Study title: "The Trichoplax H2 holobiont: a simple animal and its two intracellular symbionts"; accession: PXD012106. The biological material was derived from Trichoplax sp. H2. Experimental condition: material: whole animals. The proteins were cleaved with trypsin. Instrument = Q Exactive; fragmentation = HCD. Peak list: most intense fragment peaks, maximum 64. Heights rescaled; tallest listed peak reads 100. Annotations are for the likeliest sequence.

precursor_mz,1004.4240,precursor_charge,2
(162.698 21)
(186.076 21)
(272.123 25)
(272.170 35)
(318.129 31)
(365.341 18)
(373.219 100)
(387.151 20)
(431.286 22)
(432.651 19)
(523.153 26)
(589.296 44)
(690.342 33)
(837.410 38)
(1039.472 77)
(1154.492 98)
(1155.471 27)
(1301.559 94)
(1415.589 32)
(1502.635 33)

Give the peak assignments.
272.123: b3-18 | 272.170: y2 | 318.129: int TTD | 373.219: y3 | 387.151: b4-18 | 589.296: y5 | 690.342: y6 | 837.410: y7 | 1039.472: y9 | 1154.492: y10 | 1301.559: y11 | 1415.589: y12 | 1502.635: y13

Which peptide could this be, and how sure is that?
STTDTSNFDSDFTSETPR, 99%

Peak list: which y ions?
y2, y3, y5, y6, y7, y9, y10, y11, y12 and y13.

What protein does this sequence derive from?
non-specific serine/threonine protein kinase (TRIADDRAFT_51134, B3SCA2, Trichoplax adhaerens), residues 437 to 454.

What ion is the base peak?
m/z 373.219 is identified as y3, representing the last 3 residues (TPR), charge 1+.